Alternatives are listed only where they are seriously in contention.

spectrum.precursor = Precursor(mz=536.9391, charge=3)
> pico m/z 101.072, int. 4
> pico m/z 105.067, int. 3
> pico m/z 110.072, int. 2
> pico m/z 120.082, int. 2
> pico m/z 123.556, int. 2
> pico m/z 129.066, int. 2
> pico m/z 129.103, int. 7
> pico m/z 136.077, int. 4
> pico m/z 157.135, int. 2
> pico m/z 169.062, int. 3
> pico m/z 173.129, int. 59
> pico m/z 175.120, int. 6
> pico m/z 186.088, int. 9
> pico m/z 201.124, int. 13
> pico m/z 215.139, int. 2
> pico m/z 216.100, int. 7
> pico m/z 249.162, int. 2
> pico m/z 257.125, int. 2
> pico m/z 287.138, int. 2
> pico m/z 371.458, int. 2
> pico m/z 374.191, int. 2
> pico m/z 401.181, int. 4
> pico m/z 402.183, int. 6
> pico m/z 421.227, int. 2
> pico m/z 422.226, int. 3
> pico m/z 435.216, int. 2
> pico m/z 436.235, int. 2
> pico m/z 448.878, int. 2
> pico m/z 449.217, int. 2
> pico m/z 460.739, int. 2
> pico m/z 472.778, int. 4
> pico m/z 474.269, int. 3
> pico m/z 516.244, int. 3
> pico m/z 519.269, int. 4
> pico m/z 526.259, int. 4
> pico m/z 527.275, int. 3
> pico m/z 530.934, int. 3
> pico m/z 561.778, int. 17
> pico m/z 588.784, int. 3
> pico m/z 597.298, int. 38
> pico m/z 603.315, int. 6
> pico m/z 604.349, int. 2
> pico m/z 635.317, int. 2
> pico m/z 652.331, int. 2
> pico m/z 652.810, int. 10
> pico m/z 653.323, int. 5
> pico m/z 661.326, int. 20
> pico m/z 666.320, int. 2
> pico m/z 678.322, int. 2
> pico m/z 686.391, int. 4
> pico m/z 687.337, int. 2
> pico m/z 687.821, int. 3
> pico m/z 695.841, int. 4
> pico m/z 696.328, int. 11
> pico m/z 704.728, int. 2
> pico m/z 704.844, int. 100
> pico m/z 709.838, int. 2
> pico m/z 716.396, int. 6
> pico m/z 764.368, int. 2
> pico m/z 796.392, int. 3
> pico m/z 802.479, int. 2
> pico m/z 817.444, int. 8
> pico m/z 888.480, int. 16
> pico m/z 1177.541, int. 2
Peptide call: SLSQAAMREQAFNR [very strong]
Mods: none | Elemental formula: C66H109N23O22S | Monoisotopic mass: 1607.7838 Da | Mass error: +7.2 ppm | Share of listed intensity explained: 69% | Cleavages seen: 10 of 13 | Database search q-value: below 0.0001 | Protein's organism: Acididesulfobacillus acetoxydans | Measured neutral mass: 1607.795 Da
Annotated peaks:
ion	m/z
Imm-Q	101.072
Imm-F	120.082
a2	173.129
y1	175.120
b2	201.124
internal SQ	216.100
internal SQA	287.138
internal QAAM	402.183
y3	436.235
y7^2	460.739
y8^2	526.259
p-H2O^3	530.934
y9^2	561.778
y10-NH3^2	588.784
y10^2	597.298
y5	635.317
y11-H2O^2	652.331
y11-NH3^2	652.810
y11^2	661.326
y12-H2O^2	695.841
y12-NH3^2	696.328
y12^2	704.844
y6	764.368
Likely interfering peptide: GQATLEEIGR (2+, m/z 537.29): b2 186.088, b3 257.125, y4 474.269, y5 603.315, y6 716.396, y7 817.444, y8 888.480

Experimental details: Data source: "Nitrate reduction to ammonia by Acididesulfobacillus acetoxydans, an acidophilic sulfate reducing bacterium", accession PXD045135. The sample analysed here came from Acididesulfobacillus acetoxydans. Conditions of this sample: strain: DSM 29876; material: cells; medium: anoxic basal medium with glycerol and yeast extract; time: mid-exponential phase; treatment: nitrate as electron acceptor (20 mM nitrate). The enzyme used for digestion was trypsin. Instrument: Orbitrap Exploris 480 (fragmentation by HCD).